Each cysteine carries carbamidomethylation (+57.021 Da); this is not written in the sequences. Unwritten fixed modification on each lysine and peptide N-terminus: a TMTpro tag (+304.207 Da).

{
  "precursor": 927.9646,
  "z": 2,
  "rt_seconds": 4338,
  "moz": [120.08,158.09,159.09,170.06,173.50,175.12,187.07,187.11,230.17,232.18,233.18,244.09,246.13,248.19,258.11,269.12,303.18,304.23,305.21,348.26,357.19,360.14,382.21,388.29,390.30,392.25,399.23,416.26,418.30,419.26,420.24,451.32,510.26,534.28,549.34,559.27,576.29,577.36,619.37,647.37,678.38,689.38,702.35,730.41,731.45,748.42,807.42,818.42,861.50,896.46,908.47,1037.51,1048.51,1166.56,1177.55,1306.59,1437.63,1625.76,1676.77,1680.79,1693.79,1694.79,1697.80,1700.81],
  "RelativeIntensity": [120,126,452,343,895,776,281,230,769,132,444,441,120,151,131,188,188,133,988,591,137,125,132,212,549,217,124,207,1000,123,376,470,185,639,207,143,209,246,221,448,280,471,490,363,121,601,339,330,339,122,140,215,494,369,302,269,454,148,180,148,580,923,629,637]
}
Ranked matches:
1) LMEETEELCLQR - 99%
Modified residues: only the fixed ones; Chemical formula: C71[13C]7H132N18[15N]2O27S2; Error: -2.2 ppm; Intensity explained: 37%; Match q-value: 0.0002; Taxon: Rattus norvegicus; Order not shown by the fragments: none
Annotated peaks: 418.30 = b_1, 305.21 = cleaved tag, 175.12 = y_1, 390.30 = a_1, 1048.51 = y_8, 689.38 = y_5, 1437.63 = y_11, 1166.56 = b_7, 807.42 = b_4, 818.42 = y_6, 1177.55 = y_9, 678.38 = b_3, 1306.59 = y_10, 1037.51 = b_6, 576.29 = y_4, 549.34 = b_2, 416.26 = y_3, 303.18 = y_2, 559.27 = y_4-17, 908.47 = b_5, 158.09 = y_1-17, 360.14 = internal EET, 399.23 = y_3-17

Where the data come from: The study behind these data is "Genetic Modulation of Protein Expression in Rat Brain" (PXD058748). Origin (species): Rattus norvegicus. Experimental condition: material: whole brain. Digestion of the proteins employed trypsin. Mass spectrometer Orbitrap Fusion, fragmentation HCD.